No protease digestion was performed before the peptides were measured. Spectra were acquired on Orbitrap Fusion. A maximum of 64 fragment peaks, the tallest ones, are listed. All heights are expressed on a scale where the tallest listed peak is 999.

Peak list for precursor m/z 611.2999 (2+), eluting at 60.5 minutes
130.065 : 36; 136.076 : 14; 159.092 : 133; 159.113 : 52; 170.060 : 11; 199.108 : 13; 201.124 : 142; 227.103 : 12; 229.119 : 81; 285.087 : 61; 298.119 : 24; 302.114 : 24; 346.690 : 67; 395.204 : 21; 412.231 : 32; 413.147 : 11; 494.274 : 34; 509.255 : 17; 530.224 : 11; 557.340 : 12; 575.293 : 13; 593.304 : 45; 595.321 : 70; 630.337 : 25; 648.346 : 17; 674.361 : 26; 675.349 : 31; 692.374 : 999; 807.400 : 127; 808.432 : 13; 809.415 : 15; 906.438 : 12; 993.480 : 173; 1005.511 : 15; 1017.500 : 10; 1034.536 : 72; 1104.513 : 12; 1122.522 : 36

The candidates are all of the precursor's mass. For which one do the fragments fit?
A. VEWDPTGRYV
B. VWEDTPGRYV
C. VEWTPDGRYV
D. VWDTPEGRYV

The answer is A. Matched b and y ions stand at 10 for A, 7 for B, 6 for C and 3 for D.

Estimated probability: 99%
Marked peaks: 136.076 [imm(Y)], 159.092 [imm(W)], 199.108 [int(PT)], 201.124 [a2], 229.119 [b2], 302.114 [int(WD)], 346.690 [y6++], 412.231 [int(PTGR)], 494.274 [y4], 530.224 [b4], 575.293 [int(PTGRY)], 595.321 [y5], 674.361 [y6-H2O], 675.349 [y6-NH3], 692.374 [y6], 807.400 [y7], 993.480 [y8], 1104.513 [b9], 1122.522 [y9]